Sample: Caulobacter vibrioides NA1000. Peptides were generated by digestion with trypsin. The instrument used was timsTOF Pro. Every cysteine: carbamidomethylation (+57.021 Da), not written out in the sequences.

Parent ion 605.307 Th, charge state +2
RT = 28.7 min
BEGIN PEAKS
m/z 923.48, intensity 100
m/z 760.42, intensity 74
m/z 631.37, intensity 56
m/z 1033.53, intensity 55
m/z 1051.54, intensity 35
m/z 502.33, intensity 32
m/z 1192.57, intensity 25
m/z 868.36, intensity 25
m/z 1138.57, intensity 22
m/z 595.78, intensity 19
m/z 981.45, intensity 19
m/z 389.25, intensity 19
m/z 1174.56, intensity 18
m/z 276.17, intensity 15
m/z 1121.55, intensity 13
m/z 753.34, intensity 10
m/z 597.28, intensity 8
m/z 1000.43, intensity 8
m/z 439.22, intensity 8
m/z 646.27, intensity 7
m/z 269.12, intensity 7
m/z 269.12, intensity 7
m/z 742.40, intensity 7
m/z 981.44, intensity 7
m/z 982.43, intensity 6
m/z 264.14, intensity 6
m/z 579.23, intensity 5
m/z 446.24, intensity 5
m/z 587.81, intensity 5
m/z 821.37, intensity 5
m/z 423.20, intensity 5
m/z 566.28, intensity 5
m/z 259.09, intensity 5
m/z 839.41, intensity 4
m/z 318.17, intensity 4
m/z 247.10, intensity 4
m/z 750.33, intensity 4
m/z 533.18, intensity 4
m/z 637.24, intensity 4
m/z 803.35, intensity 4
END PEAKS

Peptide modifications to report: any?
Nope.

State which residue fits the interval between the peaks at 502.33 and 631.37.
The residue mass of glutamate (E) is 129.04, which matches the gap of 129.04.

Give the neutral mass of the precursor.
1208.599 Da. Working: subtract the proton mass 1.00728 from the m/z, then multiply by 2.

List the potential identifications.
1. ASQYEELITR, confident, 99%

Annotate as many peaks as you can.
| m/z | ion |
|---|---|
| 276.17 | y2 |
| 389.25 | y3 |
| 502.33 | y4 |
| 631.37 | y5 |
| 760.42 | y6 |
| 923.48 | y7 |
| 1051.54 | y8 |
| 1138.57 | y9 |
| 821.37 | b7 |
| 742.40 | y6-H2O |
| 1033.53 | y8-H2O |
| 1121.55 | y9-NH3 |
| 269.12 | b3-H2O |
| 803.35 | b7-H2O |
| 259.09 | int EE |

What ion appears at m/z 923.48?
The peak at m/z 923.48 comes from y7, that is, the last 7 residues (YEELITR), charge 1+.

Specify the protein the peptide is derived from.
Putrescine-binding periplasmic protein (CCNA_03239, A0A0H3CBV6), residues 355 to 364.

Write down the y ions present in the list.
y2, y3, y4, y5, y6, y7, y8 and y9.

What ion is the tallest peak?
The peak at m/z 923.48 belongs to y7, i.e. the last 7 residues (YEELITR), charge 1+.